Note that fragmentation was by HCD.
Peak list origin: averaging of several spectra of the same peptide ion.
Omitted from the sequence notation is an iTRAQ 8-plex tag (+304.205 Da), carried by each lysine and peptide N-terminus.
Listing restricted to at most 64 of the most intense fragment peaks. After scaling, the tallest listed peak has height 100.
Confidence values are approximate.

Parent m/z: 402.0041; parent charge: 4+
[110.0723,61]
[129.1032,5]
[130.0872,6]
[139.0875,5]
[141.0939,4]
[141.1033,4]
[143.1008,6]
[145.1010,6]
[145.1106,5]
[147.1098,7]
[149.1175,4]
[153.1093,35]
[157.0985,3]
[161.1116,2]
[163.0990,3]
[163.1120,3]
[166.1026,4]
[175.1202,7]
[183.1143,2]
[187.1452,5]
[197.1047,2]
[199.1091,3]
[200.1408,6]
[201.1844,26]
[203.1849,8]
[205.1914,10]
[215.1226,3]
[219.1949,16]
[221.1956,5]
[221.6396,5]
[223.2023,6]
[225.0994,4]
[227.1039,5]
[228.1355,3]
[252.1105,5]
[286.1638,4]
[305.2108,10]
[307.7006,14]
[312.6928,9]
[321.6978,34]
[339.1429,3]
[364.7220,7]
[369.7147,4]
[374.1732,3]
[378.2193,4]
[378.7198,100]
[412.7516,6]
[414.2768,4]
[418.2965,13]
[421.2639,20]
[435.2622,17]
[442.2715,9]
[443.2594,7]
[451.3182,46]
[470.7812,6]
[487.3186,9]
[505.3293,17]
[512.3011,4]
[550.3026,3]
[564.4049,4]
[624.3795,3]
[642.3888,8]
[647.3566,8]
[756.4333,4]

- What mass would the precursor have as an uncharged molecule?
  1603.987 Da, from (m/z − 1.00728) × 4.

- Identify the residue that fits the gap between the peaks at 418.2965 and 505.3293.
  The distance between the peaks is 87.0328, which fits the residue mass of serine (S), 87.0320.

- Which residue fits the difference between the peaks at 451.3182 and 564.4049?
  With a residue mass of 113.0841, leucine or isoleucine (L/I) matches the gap of 113.0867.

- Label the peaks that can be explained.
  451.3182 is y(1), 564.4049 is y(2), 418.2965 is b(1), 505.3293 is b(2), 642.3888 is b(3), 321.6978 is b(3)^2+, 756.4333 is b(4), 378.7198 is b(4)^2+, 435.2622 is b(5)^2+, 470.7812 is b(6)^2+, 487.3186 is b(2)-H2O, 624.3795 is b(3)-H2O, 312.6928 is b(3)-H2O^2+, 369.7147 is b(4)-H2O^2+, 512.3011 is b(7)-H2O^2+, 197.1047 is internal SH-CO, 200.1408 is internal NI-CO, 225.0994 is internal SH, 228.1355 is internal NI, 252.1105 is internal HN, 339.1429 is internal SHN, 110.0723 is immonium H, 305.2108 is intact tag

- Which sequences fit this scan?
  LSHNIATLK
Estimated confidence: 99%
Other candidates: none close

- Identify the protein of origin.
  Iron-sulfur cluster carrier protein (mrp, P0AF08), residues 87 to 95.

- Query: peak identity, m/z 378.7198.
  The signal at m/z 378.7198 is annotated b(4)^2+: the first 4 residues (LSHN), charge 2+.

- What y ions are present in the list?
  y1 and y2.